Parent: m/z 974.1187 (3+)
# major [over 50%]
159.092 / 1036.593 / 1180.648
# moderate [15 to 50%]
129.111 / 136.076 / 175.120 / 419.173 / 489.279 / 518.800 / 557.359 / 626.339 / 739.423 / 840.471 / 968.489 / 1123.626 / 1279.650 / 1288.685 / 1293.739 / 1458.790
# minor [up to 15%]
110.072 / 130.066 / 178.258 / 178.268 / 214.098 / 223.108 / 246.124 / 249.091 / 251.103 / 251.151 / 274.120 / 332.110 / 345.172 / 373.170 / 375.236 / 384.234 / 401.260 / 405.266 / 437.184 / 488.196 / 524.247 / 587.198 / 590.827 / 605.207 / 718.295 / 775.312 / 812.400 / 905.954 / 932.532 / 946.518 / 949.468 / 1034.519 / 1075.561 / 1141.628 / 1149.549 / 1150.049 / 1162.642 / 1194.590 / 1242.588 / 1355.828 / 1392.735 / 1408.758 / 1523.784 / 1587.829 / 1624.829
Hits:
* YSWWDDGLSGETDDIGSPVTLHNSIR - 50%
* YSWWDDGLSGETDDIGSPVTLHNSLR - 50%
These differ only by I and L, which have the same mass.
Precursor neutral mass: 2919.334 Da
Matched peaks for the first candidate:
H immonium	110.072
Y immonium	136.076
W immonium	159.092
y1	175.120
a2	223.108
internal SW-CO	246.124
b2	251.103
internal LH	251.151
internal SW	274.120
internal TDD	332.110
internal WW-CO	345.172
internal WW	373.170
y3	375.236
b3-H2O	419.173
b3	437.184
internal WWD	488.196
y4	489.279
y9++	518.800
y11++	590.827
y5	626.339
y6	739.423
y7	840.471
y17++	905.954
y18++	949.468
y20++	1034.519
y9	1036.593
y10	1123.626
y22++	1149.549
y22++ M+1	1150.049
y11-H2O	1162.642
y11	1180.648
y23++	1242.588
y12	1293.739
y13	1408.758
y14	1523.784
y15	1624.829

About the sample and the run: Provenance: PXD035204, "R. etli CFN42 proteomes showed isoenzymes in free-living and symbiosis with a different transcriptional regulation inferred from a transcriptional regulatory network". The sample originates from Rhizobium etli CFN 42. Sample details: strain: CFN42; material: free-living cells; setting: free-living culture; time: 6 h growth; medium: minimal medium with ammonium chloride and succinate. Proteins were subjected to digestion with trypsin. Spectra were recorded on LTQ using HCD fragmentation.